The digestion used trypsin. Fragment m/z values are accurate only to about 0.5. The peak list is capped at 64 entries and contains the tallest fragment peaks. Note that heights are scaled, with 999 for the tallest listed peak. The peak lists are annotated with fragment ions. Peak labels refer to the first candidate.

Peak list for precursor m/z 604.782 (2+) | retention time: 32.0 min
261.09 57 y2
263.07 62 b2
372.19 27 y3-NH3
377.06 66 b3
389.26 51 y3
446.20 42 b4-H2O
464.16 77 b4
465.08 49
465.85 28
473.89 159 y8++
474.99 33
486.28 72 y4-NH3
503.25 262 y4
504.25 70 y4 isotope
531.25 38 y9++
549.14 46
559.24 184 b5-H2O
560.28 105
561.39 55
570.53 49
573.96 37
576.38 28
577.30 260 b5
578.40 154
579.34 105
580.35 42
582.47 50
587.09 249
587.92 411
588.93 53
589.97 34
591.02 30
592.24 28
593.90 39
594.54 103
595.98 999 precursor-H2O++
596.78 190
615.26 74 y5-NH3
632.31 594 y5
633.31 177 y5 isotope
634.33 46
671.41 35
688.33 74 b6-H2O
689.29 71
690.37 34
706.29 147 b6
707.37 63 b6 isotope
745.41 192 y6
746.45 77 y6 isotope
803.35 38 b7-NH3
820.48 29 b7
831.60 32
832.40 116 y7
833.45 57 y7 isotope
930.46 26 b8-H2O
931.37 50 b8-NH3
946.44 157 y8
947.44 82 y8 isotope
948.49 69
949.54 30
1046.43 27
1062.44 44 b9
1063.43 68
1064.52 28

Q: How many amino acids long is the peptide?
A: It contains 10 residues.

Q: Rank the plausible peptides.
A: FDNSIENQNK (confident)

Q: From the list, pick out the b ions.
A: b2, b3, b4, b5, b6, b7 and b9.

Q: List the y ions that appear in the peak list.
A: y2, y3, y4, y5, y6, y7, y8 and y9.